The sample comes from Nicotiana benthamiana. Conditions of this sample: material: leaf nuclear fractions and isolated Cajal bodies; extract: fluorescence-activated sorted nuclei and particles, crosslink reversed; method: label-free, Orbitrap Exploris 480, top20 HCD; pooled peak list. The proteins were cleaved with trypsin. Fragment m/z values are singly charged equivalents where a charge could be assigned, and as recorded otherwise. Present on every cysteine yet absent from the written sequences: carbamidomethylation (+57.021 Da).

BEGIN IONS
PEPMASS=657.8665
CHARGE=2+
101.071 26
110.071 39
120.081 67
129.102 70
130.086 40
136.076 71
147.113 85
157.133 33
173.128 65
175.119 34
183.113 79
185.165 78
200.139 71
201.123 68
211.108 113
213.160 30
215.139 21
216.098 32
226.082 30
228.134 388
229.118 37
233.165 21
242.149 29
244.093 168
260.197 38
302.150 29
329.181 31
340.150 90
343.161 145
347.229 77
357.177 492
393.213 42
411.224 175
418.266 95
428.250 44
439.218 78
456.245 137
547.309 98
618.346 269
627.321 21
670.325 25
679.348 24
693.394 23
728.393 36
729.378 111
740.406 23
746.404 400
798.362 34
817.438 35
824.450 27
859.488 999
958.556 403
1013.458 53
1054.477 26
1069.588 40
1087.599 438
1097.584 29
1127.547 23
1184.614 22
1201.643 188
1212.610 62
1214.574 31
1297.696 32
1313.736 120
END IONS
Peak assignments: 147.11 [y1], 260.20 [y2], 347.23 [y3], 418.27 [y4], 547.31 [y5], 618.35 [y6], 746.40 [y7], 859.49 [y8], 958.56 [y9], 1087.60 [y10], 1201.64 [y11], 228.13 [b2], 357.18 [b3], 456.25 [b4], 129.10 [y1-H2O], 130.09 [y1-NH3], 728.39 [y7-H2O], 729.38 [y7-NH3], 1069.59 [y10-H2O], 1184.61 [y11-NH3], 211.11 [b2-NH3], 340.15 [b3-NH3], 439.22 [b4-NH3], 200.14 [a2], 329.18 [a3], 428.25 [a4], 173.13 [internal-SL-CO], 183.11 [internal-SL-H2O], 185.17 [internal-VL-CO], 201.12 [internal-SL], 213.16 [internal-VL], 216.10 [internal-NE-CO], 226.08 [internal-NE-H2O], 229.12 [internal-EV], 242.15 [internal-LQ], 244.09 [internal-NE], 343.16 [internal-NEV], 101.07 [immonium Q]
Leading candidate: INEVLQAEASLK
Certainty: 99%
Could also be: n/a
Explained intensity: 83%
Precursor neutral mass: 1313.718 Da
Residues whose order the peaks leave open: none